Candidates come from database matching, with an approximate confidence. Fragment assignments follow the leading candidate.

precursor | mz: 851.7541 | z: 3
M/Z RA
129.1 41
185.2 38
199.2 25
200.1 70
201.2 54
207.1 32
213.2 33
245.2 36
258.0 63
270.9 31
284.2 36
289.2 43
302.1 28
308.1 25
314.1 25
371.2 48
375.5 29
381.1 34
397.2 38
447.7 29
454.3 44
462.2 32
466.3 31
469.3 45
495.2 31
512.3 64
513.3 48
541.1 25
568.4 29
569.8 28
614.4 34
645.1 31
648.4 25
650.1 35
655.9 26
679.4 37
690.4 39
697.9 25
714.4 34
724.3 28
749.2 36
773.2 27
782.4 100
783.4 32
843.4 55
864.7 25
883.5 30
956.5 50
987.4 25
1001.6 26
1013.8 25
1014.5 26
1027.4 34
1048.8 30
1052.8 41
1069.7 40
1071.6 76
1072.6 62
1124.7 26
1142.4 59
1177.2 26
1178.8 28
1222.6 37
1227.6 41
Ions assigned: 469.3 (y3), 782.4 (y6), 883.5 (y7), 1014.5 (y8), 1071.6 (y9), 1142.4 (y10), 1177.2 (y21++), 302.1 (b3), 1227.6 (b11), 614.4 (b11++), 650.1 (b12++), 697.9 (b13-NH3++ or b13-H2O++), 783.4 (y6 M+1), 1072.6 (y9 M+1)
Ranked matches:
1) AETLC[Carbamidomethyl]KPQLDAALAGMTPTDFFR: secure, 99%
Mods: carbamidomethylation on C5
Elemental formula: C112H177N29O35S2
Theoretical neutral mass: 2552.2403 Da
Error: +0.1 ppm
Matched intensity: 26%
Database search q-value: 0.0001
Neutral mass: 2552.240 Da

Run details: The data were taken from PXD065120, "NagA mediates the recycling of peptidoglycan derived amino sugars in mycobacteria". The sample comes from Mycolicibacterium smegmatis. Recorded for this sample: material: whole cells; medium: Middlebrook 7H9; time: mid-exponential phase (OD600 0.8); genotype: nagA deletion mutant. Protein digestion was performed with trypsin. The experiment used Orbitrap Fusion as its mass spectrometer. MS2 resolution: low (0.5 m/z tolerance).